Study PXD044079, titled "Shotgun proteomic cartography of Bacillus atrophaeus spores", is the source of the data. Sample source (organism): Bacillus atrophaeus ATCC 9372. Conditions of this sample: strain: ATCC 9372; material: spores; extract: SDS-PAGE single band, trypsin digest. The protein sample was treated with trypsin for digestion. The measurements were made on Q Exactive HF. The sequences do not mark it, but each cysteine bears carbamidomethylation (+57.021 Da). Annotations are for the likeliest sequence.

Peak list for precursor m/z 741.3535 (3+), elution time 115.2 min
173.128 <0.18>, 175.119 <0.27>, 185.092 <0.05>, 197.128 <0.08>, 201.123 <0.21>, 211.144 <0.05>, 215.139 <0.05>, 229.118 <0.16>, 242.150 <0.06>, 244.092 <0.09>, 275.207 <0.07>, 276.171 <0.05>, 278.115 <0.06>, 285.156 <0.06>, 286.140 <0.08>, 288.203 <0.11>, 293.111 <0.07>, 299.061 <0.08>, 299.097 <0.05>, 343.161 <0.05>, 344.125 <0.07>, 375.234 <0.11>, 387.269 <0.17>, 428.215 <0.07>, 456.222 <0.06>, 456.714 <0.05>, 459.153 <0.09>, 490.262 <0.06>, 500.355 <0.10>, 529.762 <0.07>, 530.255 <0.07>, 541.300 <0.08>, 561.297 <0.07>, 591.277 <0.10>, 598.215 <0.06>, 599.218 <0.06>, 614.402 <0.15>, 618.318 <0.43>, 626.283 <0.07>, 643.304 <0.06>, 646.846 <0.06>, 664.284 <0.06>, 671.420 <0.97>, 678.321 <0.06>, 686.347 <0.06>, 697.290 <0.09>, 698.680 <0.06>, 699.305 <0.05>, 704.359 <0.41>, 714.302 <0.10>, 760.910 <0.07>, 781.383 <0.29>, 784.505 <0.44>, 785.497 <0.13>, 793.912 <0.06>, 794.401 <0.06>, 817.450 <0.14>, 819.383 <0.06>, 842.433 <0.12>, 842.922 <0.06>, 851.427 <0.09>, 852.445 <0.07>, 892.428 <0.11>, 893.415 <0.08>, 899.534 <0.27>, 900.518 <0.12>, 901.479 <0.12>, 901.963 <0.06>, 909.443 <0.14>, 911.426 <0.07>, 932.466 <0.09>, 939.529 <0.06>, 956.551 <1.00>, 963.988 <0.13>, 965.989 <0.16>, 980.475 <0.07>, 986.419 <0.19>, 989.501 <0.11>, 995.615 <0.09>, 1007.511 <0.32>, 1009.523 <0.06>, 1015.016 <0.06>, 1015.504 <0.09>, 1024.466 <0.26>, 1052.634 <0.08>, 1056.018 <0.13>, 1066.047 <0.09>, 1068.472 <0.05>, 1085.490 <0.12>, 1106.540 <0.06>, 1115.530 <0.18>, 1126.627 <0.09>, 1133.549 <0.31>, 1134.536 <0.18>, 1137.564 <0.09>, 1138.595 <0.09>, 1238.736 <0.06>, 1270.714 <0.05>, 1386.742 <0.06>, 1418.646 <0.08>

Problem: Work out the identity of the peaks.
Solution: 175.119 y1 +R, 288.203 y2 +L, 375.234 y3 +S, 490.262 y4 +D, 561.297 y5 +A, 618.318 y6 +G, 781.383 y7 +Y, 909.443 y8 +Q, 1024.466 y9 +D, 201.123 b2 +SL, 643.304 b7, 986.419 b10 +PMD, 1085.490 b11 +V, 626.283 b7-NH3, 1068.472 b11-NH3, 173.128 a2, 244.092 internal GAD, 285.156 internal LGN, 344.125 internal DPM, 459.153 internal DPMD

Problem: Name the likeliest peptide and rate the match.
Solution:
* SLGNGVDPMDVIDQYGADSLR [0.99]

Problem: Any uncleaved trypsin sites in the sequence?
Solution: None were missed.

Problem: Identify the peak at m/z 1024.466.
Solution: Ion y9 is the peak at m/z 1024.466: the last 9 residues (DQYGADSLR), charge 1+.

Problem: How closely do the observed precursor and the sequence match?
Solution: The calculated value is m/z 741.3513, and the resulting error is +2.9 ppm.

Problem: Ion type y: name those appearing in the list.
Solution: y1, y2, y3, y4, y5, y6, y7, y8 and y9.